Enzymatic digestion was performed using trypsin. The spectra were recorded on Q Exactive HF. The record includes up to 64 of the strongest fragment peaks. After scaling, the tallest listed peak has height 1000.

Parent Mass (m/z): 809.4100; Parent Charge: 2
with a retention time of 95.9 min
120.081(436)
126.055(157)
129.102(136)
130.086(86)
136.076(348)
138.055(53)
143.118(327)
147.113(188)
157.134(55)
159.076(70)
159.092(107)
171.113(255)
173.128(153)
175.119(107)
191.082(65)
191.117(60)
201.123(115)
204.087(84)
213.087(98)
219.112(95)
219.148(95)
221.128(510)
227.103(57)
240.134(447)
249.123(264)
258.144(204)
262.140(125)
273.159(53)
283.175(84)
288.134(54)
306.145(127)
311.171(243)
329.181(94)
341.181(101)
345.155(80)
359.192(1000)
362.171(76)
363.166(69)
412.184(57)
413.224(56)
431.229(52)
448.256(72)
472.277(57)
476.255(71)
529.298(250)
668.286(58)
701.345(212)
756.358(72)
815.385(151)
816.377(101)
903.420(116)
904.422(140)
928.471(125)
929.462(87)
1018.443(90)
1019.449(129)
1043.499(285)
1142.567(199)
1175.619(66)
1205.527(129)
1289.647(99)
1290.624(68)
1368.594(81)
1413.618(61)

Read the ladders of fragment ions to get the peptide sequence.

With a charge of 2+, the precursor at m/z 809.4100 amounts to 1616.805 Da as a neutral molecule.

y series from the C-terminal end, starting value H2O + H+ (19.018):
y1 147.113: +128.095 = K
y2 262.140: +115.027 = D
y3 359.192: +97.052 = P
y4 472.277: +113.085 = L/I
y5 529.298: +57.021 = G
y7 701.345: +172.047 = possibly D + G (order not shown)
y8 815.385: +114.040 = N
y9 928.471: +113.086 = L/I
y10 1043.499: +115.028 = D
y11 1142.567: +99.068 = V
MH+ - last y ion: 475.25 = a gap, not read here

With a proton (1.007) as the starting point, the b ladder from the N-terminus reads:
b2 171.113: +170.106 = possibly A + V, or G + L/I (order not shown)
b3 258.144: +87.031 = S
b4 329.181: +71.037 = A

Given the precursor mass, the b ion at 329.181 and the y ion at 1142.567 break bonds that are 147.07 apart: F

Reading, N- to C-terminus: <gap 170.106>SAFVDLN<gap 172.047>GLPDK (unresolved stretches are given as masses). L is written for L/I.

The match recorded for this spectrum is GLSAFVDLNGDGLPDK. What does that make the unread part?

170.106 Da is GL, whose residues add up to 170.106.
172.047 Da is GD, whose residues add up to 172.048.
Total: 1616.805 Da calculated, 1616.805 Da from the precursor.

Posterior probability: 0.99
What each peak is: 147.11 -> y1, 262.14 -> y2, 359.19 -> y3, 472.28 -> y4, 529.30 -> y5, 701.35 -> y7, 815.39 -> y8, 928.47 -> y9, 1043.50 -> y10, 1142.57 -> y11, 171.11 -> b2, 258.14 -> b3, 329.18 -> b4, 129.10 -> y1-H2O, 130.09 -> y1-NH3, 341.18 -> y3-H2O, 240.13 -> b3-H2O, 311.17 -> b4-H2O, 143.12 -> a2, 159.08 -> int SA, 173.13 -> int LS-CO, 191.12 -> int AF-CO, 201.12 -> int LS, 213.09 -> int PD, 219.11 -> int AF, 288.13 -> int SAF-H2O, 306.15 -> int SAF, 362.17 -> int FVD, 120.08 -> immonium F